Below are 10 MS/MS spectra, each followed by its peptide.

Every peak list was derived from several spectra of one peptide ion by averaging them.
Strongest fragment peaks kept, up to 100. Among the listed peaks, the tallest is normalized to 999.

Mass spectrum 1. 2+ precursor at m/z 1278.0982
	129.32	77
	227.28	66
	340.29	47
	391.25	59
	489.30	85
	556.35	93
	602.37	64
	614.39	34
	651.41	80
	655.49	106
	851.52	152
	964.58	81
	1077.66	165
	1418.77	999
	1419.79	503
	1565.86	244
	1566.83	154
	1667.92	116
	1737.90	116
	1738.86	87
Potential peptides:
1) IEDIMSEATFPEDLLSLEMTDR (0.90)
Molecular formula: C109H175N25O41S2
Annotation:
ion	m/z
y3	391.25
y5	651.41
y7	851.52
y8	964.58
y9	1077.66
y12	1418.77
y13	1565.86
y15	1737.90
b5	602.37
b3-H2O	340.29
y12 iso1	1419.79
y13 iso1	1566.83
y15 iso1	1738.86

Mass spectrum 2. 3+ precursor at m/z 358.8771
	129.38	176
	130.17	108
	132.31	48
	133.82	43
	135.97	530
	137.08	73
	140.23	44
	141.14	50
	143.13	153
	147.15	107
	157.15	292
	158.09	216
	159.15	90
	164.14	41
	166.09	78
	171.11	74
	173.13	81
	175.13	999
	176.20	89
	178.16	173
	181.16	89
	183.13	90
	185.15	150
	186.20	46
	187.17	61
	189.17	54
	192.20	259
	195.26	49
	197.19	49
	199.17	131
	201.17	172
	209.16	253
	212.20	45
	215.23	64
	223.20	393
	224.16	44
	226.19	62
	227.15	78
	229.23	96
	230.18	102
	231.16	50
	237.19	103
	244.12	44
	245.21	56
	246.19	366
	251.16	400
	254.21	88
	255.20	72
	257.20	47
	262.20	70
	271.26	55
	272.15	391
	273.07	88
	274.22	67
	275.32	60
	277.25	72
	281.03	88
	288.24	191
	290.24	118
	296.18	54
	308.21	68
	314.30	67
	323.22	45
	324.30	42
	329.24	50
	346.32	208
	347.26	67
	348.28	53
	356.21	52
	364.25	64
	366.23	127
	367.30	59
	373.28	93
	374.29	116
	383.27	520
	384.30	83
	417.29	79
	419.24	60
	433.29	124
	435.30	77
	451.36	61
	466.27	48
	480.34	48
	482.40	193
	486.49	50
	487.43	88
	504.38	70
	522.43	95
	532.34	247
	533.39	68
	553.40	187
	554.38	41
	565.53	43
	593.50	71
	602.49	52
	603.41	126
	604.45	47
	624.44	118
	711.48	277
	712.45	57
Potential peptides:
1) HLLSAAVHAR (0.99)
Molecular formula: C47H79N17O12
Annotation:
ion	m/z
y1	175.13
y2	246.19
y3	383.27
y3++	192.20
y4	482.40
y5	553.40
y6	624.44
y7	711.48
b2	251.16
b3	364.25
b4	451.36
b5	522.43
y1-H2O	157.15
y2-NH3	229.23
y3-NH3	366.23
b3-H2O	346.32
b4-H2O	433.29
b6-H2O++	288.24
a2	223.20
y3 iso1	384.30
y5 iso1	554.38
y7 iso1	712.45

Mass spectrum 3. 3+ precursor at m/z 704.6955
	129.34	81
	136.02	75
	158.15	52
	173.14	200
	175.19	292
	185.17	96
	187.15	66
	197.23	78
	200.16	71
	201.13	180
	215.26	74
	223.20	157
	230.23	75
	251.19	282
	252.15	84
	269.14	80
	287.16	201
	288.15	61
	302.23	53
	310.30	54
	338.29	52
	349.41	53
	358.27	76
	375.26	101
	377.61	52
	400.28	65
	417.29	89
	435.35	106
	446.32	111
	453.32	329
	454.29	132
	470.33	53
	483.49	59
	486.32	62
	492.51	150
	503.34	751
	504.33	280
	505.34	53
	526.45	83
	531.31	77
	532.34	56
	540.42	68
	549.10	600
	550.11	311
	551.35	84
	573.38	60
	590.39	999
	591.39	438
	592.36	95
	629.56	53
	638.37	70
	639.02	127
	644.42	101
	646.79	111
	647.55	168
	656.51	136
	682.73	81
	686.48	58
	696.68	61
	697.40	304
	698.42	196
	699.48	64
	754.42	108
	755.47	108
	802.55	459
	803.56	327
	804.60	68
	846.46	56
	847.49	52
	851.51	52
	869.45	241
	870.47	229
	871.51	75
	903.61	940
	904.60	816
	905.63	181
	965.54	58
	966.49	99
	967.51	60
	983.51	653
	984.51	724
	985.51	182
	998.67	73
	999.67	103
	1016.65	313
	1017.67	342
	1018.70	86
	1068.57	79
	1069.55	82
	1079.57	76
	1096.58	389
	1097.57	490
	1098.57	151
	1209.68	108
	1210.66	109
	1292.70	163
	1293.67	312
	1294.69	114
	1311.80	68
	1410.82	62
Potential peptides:
1) HLSDPFGN[Deamidated]NLLTVISGAAER (0.85)
2) HLSDPFGNN[Deamidated]LLTVISGAAER (0.10)
Same sequence; the site is what is uncertain.
Molecular formula: C92H146N26O31
Annotation (top candidate):
ion	m/z
y1	175.19
y3	375.26
y4	446.32
y5	503.34
y6	590.39
y8	802.55
y9	903.61
y10	1016.65
b2	251.19
b3	338.29
b4	453.32
b6	697.40
b6++	349.41
b7	754.42
b8	869.45
b9	983.51
b9++	492.51
b10	1096.58
b10++	549.10
b11	1209.68
y1-NH3	158.15
y2-NH3	287.16
y3-NH3	358.27
y5-NH3	486.32
y6-NH3	573.38
y7-NH3	686.48
y10-H2O	998.67
y10-NH3	999.67
b8-H2O	851.51
b9-H2O	965.54
b9-NH3	966.49
b10-NH3	1079.57
b12-H2O	1292.70
a2	223.20
a3	310.30
b8++ or b4-H2O	435.35
b4 iso1	454.29
y5 iso1	504.33
y6 iso1	591.39
b9-NH3 iso1	967.51

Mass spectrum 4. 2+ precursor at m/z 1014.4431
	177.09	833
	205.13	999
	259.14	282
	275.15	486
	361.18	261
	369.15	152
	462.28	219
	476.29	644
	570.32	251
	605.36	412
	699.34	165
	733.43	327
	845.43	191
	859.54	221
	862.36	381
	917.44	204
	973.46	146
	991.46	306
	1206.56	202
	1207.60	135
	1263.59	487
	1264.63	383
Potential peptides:
1) GFVGTSSEGSQEEQENSKQ (0.99)
Molecular formula: C81H126N24O37
Annotation:
ion	m/z
y2	275.15
y4	476.29
y5	605.36
y6	733.43
y7	862.36
y8	991.46
y10	1206.56
y11	1263.59
b2	205.13
b4	361.18
b5	462.28
y7-NH3	845.43
y8-H2O	973.46
a2	177.09
y10 iso1	1207.60
y11 iso1	1264.63

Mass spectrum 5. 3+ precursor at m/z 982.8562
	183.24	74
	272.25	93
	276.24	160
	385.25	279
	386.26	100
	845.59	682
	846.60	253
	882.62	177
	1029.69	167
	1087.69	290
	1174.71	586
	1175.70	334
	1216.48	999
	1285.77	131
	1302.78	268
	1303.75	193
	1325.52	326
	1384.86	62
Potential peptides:
1) IALSMPLRFPTNATMQSEITQLVQTR (0.90)
Molecular formula: C128H216N36O39S2
Annotation:
ion	m/z
y2	276.24
y7	845.59
y9	1087.69
y10	1174.71
y11	1302.78
y21++	1216.48
y23++	1325.52
b4	385.25
b8	882.62
b9	1029.69
y11-NH3	1285.77
a13	1384.86
y7 iso1	846.60
y10 iso1	1175.70
y11 iso1	1303.75

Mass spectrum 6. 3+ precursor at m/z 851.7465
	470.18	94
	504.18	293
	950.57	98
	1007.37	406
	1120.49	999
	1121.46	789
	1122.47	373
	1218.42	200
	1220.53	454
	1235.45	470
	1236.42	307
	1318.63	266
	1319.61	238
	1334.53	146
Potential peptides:
1) GVLNIVHGTNDVVNNIC[Carbamidomethyl]DDEDIK (0.90)
Molecular formula: C106H173N31O40S
Annotation:
ion	m/z
y4	504.18
y8	1007.37
y10	1235.45
y11	1334.53
b11	1120.49
b13	1318.63
y10-NH3	1218.42
y10 iso1	1236.42
b13 iso1	1319.61

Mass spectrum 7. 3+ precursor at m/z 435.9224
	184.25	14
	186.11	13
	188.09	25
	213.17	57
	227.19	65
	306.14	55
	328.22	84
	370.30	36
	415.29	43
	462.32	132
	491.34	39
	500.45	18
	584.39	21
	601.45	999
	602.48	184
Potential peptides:
1) HANPVLLVSDLK (0.90)
Molecular formula: C59H100N16O17
Annotation:
ion	m/z
y3++	188.09
y4	462.32
b3-NH3	306.14
a5	491.34

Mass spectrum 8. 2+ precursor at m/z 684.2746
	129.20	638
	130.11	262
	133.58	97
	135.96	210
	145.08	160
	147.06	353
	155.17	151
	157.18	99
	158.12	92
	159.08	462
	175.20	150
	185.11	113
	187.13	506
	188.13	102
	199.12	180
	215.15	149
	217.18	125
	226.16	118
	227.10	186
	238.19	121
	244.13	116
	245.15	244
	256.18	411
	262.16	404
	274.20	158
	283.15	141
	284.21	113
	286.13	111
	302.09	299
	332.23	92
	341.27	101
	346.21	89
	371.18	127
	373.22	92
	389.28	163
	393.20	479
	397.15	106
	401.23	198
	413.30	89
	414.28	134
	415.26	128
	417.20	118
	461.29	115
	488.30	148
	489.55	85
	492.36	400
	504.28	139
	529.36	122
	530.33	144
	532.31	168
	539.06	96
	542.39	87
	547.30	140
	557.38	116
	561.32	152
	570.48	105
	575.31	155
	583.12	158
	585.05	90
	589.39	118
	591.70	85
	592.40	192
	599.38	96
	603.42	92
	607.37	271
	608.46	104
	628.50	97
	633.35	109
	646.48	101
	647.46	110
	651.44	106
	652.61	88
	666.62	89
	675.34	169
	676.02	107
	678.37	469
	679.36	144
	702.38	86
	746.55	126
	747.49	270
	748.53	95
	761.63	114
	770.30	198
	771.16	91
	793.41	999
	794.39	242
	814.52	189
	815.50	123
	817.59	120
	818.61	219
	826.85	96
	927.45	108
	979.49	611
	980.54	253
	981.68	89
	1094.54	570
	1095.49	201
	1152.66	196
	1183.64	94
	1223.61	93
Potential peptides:
1) GSEDWDADVMDK (0.99)
Molecular formula: C56H82N14O24S
Annotation:
ion	m/z
y1	147.06
y2	262.16
y3	393.20
y4	492.36
y5	607.37
y6	678.37
y7	793.41
y8	979.49
y9	1094.54
y10	1223.61
b2	145.08
b3	274.20
b4	389.28
b5	575.31
y1-H2O	129.20
y2-NH3	245.15
b3-H2O	256.18
b4-H2O	371.18
a5	547.30
parent-H2O++	675.34
W immonium	159.08
y5 iso1	608.46
y6 iso1	679.36
y7 iso1	794.39
y8 iso1	980.54
y9 iso1	1095.49

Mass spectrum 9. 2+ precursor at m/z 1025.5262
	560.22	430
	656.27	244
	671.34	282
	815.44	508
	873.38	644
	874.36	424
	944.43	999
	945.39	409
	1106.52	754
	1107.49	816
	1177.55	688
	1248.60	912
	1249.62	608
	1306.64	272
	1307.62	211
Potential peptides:
1) KDAADSTLAAYQAAQDIAVK (0.90)
Molecular formula: C88H144N24O32
Annotation:
ion	m/z
y8	815.44
y10	1106.52
y11	1177.55
y12	1248.60
b9	873.38
b10	944.43
b11	1107.49
b13	1306.64
y6-NH3	656.27
b7-H2O	671.34
a6	560.22
b9 iso1	874.36
b10 iso1	945.39
y12 iso1	1249.62
b13 iso1	1307.62

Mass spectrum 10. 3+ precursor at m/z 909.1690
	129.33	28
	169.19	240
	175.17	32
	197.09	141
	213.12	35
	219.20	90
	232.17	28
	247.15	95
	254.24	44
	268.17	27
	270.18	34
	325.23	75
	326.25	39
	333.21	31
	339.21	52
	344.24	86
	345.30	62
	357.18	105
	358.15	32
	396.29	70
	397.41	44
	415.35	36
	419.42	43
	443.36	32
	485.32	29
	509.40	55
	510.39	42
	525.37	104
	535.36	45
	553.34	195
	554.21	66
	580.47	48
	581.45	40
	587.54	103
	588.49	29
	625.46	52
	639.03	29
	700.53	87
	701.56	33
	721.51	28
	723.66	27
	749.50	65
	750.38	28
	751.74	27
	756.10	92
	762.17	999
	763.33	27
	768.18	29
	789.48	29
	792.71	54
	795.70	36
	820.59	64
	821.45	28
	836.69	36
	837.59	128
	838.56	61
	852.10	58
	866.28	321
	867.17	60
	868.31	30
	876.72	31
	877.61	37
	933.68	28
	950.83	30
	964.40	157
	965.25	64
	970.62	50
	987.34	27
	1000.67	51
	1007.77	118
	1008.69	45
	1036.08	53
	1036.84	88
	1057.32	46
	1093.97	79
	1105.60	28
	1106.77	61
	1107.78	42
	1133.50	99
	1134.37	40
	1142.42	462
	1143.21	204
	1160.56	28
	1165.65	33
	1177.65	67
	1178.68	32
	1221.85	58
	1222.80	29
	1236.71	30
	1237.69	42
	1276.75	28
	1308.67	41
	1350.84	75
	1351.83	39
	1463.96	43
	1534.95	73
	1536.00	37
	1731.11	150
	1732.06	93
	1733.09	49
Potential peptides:
1) FVPVPN[Deamidated]GSPVPVAIEDVVAHILELGR (0.99)
Molecular formula: C126H201N31O36
Annotation:
ion	m/z
y1	175.17
y2	232.17
y5	587.54
y6	700.53
y7	837.59
y10	1106.77
y11	1221.85
y12	1350.84
y13	1463.96
y14	1534.95
y14++	768.18
y16	1731.11
y16++	866.28
y18++	964.40
y20++	1036.08
y22++	1142.42
y22+++	762.17
b2	247.15
b3	344.24
b4	443.36
y7-NH3	820.59
a2	219.20
a4	415.35
y9 or y19++	1007.77
y5 iso1	588.49
y6 iso1	701.56
y7-NH3 iso1	821.45
y7 iso1	838.56
y10 iso1	1107.78
y11 iso1	1222.80
y12 iso1	1351.83
y14 iso1	1536.00
y16 iso1	1732.06

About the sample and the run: The sample was prepared from Zea mays. Fragmentation = HCD. Fragments were measured at unit resolution, so match them within 0.5 m/z.